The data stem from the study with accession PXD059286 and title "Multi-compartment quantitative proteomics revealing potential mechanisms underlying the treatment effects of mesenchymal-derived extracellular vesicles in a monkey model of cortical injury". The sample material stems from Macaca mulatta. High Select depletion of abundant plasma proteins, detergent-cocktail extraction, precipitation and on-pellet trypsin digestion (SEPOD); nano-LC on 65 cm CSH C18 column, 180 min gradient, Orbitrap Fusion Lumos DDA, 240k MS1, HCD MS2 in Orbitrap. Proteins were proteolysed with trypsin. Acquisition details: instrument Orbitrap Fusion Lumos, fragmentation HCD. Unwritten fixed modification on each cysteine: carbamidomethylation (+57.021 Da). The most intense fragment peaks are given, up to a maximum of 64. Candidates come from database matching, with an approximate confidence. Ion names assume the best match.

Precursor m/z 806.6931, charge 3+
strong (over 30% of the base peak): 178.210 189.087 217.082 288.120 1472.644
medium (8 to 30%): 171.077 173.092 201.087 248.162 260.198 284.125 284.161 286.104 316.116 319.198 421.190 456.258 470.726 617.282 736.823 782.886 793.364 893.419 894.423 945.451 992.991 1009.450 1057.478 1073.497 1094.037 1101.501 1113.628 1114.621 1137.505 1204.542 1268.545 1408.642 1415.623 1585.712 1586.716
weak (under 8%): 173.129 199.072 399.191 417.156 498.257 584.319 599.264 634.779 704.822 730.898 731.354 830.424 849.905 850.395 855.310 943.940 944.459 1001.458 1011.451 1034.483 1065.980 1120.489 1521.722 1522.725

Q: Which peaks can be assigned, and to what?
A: 248.162 -> y2; 319.198 -> y3; 456.258 -> y4; 584.319 -> y5; 731.354 -> y6; 894.423 -> y7; 1009.450 -> y8; 1137.505 -> y9; 1268.545 -> y10; 634.779 -> y10²⁺; 1415.623 -> y11; 1472.644 -> y12; 736.823 -> y12²⁺; 1585.712 -> y13; 793.364 -> y13²⁺; 849.905 -> y14²⁺; 893.419 -> y15²⁺; 943.940 -> y16²⁺; 1001.458 -> y17²⁺; 1065.980 -> y18²⁺; 1101.501 -> y19²⁺; 217.082 -> b2; 288.120 -> b3; 830.424 -> y7-CH4SO; 945.451 -> y8-CH4SO; 1120.489 -> y9-NH3; 1204.542 -> y10-CH4SO; 1408.642 -> y12-CH4SO; 704.822 -> y12-CH4SO²⁺; 1521.722 -> y13-CH4SO; 1057.478 -> y18-NH3²⁺; 199.072 -> b2-H2O; 189.087 -> a2; 173.092 -> internal AT; 201.087 -> internal EA; 316.116 -> internal AED; 1522.725 -> y13-CH4SO+i; 1586.716 -> y13+i

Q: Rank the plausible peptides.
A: SEAEDTSLLGFMQDYM(+15.99)QHATK
Confidence in the match: high, 99%

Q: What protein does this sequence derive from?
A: Apolipoprotein C-III (A0A5F8AAQ7), residues 39 to 59; number of other genes with the same peptide: 1.